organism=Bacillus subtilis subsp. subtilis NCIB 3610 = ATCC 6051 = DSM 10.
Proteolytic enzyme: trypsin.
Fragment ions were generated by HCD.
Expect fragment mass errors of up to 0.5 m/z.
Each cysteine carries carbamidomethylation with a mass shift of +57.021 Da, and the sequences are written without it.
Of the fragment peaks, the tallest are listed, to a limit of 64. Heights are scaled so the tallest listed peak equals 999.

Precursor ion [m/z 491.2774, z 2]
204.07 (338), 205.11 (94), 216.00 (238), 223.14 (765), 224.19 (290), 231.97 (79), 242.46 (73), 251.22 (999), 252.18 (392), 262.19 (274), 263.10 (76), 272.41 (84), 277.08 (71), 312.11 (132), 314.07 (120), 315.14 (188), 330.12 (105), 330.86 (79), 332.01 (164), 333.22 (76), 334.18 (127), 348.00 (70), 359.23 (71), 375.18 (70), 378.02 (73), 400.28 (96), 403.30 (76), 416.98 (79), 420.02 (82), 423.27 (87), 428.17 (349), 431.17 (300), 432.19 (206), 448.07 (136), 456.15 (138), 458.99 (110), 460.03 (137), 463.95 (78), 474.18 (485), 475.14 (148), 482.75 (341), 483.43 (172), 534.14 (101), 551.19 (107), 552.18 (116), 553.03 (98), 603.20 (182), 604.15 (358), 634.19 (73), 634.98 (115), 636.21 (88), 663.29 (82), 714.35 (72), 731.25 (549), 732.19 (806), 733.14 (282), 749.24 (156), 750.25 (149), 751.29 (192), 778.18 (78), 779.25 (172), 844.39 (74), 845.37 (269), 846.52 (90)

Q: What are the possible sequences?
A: HLKGDVQGK
Probability: 99%
Next best: none

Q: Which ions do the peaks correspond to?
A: y2 204.07; y4 2+ 216.00; a2 223.14; b2 251.22; y3-H2O 314.07; y3 332.01; y4 431.17; b5-NH3 534.14; b5 551.19; y6 603.20; y7-NH3 714.35; y7 731.25; y8 844.39

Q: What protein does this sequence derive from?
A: 3-oxo-glucose-6-phosphate:glutamate aminotransferase (ntdA, O07566), residues 20 to 28.

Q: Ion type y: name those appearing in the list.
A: y2, y3, y4, y6, y7 and y8.

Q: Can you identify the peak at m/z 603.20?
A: m/z 603.20: y6, the last 6 residues (GDVQGK), charge 1+.

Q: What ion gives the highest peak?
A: You are looking at b2 at m/z 251.22, which corresponds to the first 2 residues (HL), charge 1+.